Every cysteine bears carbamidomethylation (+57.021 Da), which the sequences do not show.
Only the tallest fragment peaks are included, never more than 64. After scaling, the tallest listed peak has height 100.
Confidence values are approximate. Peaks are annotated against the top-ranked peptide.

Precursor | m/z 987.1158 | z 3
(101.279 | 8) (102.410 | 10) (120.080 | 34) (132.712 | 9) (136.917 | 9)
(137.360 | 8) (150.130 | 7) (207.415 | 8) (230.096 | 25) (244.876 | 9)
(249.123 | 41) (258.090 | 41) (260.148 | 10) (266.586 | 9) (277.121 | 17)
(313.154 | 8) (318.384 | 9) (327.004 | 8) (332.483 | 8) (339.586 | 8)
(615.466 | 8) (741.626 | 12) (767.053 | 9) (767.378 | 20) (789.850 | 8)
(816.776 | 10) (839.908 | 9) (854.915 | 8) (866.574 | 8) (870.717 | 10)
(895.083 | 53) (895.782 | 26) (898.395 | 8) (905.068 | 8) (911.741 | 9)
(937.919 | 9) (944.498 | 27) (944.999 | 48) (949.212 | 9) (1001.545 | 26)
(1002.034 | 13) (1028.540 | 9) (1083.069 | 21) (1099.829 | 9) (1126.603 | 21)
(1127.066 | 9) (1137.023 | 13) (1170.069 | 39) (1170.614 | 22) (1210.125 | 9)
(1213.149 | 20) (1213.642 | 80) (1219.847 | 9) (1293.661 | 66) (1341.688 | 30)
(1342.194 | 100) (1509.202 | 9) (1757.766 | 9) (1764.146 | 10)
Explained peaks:
y20++ 1170.07
y23+++ 895.08
b2 277.12
a2 249.12
F immonium 120.08
Possible sequences:
1) FEPCSSSYLPLRPSEGFPN[Deamidated]YCTPPR (confidence 55%)

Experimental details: The sample derives from Homo sapiens. The peptides result from digestion with trypsin. The technique used to fragment the peptides was HCD.